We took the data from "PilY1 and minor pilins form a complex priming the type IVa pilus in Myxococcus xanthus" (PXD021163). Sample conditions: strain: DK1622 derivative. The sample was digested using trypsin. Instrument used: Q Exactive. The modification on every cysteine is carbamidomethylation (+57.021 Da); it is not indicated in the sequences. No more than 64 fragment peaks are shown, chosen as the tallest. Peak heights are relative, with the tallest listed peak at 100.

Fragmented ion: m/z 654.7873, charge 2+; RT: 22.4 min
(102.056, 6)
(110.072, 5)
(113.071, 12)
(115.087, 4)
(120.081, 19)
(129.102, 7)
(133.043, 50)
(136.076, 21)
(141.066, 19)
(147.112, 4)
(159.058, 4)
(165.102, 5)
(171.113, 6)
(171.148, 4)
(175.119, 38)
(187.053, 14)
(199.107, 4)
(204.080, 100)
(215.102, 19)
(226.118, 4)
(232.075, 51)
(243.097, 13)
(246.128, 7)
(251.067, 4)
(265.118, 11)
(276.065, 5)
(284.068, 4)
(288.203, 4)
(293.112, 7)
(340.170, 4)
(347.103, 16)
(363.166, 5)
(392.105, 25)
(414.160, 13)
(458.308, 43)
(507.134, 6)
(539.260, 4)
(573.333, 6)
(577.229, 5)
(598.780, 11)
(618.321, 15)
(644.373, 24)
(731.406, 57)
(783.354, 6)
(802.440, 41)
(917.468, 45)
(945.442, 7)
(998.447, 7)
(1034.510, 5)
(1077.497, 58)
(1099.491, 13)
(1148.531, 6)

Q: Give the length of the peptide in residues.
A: Residue count: 12.

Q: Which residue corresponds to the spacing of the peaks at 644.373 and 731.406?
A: The separation is 87.033, consistent with serine (S) at residue mass 87.032.

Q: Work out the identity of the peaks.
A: y1 +R = 175.119, y2 +I = 288.203, y4 +GL = 458.308, y5 +D = 573.333, y6 +A = 644.373, y7 +S = 731.406, y8 +A = 802.440, y9 +D = 917.468, y10 +C = 1077.497, y11 +A = 1148.531, b2 +CA = 232.075, b3 +C = 392.105, b4 +D = 507.134, a1 = 133.043, a2 = 204.080, int(GL) = 171.113, int(CD) = 276.065, int(ACD) = 347.103

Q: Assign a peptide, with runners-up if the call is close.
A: CACDASADGLIR (99%)

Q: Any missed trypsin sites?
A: No site was missed.